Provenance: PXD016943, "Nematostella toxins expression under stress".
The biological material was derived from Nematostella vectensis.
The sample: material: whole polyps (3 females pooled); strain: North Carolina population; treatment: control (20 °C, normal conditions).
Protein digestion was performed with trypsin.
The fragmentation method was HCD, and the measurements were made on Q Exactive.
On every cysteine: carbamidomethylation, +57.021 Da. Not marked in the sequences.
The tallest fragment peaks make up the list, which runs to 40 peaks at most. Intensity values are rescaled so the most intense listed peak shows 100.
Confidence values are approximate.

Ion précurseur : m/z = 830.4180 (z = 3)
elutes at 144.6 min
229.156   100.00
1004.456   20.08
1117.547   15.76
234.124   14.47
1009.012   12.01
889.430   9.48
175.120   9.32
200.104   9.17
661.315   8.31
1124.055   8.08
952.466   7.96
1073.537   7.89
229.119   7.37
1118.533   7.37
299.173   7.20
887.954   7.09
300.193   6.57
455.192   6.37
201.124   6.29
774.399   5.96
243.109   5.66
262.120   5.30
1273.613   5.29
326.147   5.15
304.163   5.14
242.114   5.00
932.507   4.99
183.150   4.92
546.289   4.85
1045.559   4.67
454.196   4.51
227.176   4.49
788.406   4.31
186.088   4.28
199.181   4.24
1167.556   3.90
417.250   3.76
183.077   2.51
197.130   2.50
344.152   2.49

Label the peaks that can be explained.
175.120 [y1], 234.124 [a2], 243.109 [int NGA], 262.120 [b2], 304.163 [y2], 417.250 [y3], 546.289 [y4], 661.315 [y5], 774.399 [y6], 889.430 [y7], 1004.456 [y8], 1073.537 [b10], 1117.547 [y9], 1273.613 [b12]

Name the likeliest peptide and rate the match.
NFPTLTLDNGAEVLDDLDEIER
Match probability: 90%

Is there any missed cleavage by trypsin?
Zero missed sites.

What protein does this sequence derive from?
CLIC N-terminal domain-containing protein (NEMVEDRAFT_v1g242968, A7S5C0), residues 64 to 85.